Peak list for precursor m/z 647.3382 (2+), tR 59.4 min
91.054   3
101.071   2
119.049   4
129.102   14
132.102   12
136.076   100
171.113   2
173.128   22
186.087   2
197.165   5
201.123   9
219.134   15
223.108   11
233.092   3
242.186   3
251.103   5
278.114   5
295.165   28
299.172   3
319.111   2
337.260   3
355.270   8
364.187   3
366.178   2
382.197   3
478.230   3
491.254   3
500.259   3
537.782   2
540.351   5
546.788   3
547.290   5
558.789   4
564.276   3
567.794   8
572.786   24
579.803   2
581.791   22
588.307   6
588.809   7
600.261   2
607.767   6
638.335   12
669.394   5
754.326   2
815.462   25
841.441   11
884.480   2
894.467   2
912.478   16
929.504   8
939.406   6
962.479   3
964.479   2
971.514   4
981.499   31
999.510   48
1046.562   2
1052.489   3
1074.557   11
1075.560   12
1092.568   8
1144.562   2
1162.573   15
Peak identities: 136.08: Y immonium, 999.51: b(10), 981.50: b(10)-18, 295.17: y(2), 572.79: b(11)-18^2, 581.79: b(11)^2, 912.48: b(9), 1162.57: b(11), 132.10: y(1), 638.34: parent-18^2, 841.44: b(8), 223.11: internal-SY-28, 355.27: b(3), 939.41: y(9), 669.39: b(6), 540.35: b(5), 251.10: internal-SY, 971.51: a(10), 1052.49: y(10), 382.20: y(3), 242.19: b(2), 233.09: internal-SY-18, 500.26: b(10)^2, 491.25: b(10)-18^2, 299.17: internal-LGQ, 337.26: b(3)-18, 364.19: y(3)-18, 894.47: b(9)-18, 186.09: internal-GQ, 1144.56: b(11)-18, 754.33: y(7), 101.07: Q immonium, 171.11: internal-LG, 884.48: a(9)
First choice: KILGQEGDASYL
Assignment confidence: 99%
Calculated monoisotopic mass: 1292.6612 Da | Precursor mass error: +0.5 ppm | Intensity explained: 67% | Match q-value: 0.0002 | Source protein: Interleukin enhancer-binding factor 2 (ILF2, Q12905) | Residues: 328-339 | Species: Homo sapiens | Measured neutral mass: 1292.662 Da

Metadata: Derived from Homo sapiens. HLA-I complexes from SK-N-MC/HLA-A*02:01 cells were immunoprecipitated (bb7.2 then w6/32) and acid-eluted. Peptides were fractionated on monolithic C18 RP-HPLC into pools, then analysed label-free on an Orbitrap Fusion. Recorded for this sample: run type: fraction series; strain: SK-N-MC expressing HLA-A*02:01; material: cells; health: Ewing sarcoma; treatment: interferon gamma; dose: 100 IU/mL; time: 24 h; extract: HLA class I peptides (bb7.2 immunoprecipitation); fraction: 9. Note that the peptides were measured with no protease digestion. Instrument: Orbitrap Fusion (fragmentation by HCD).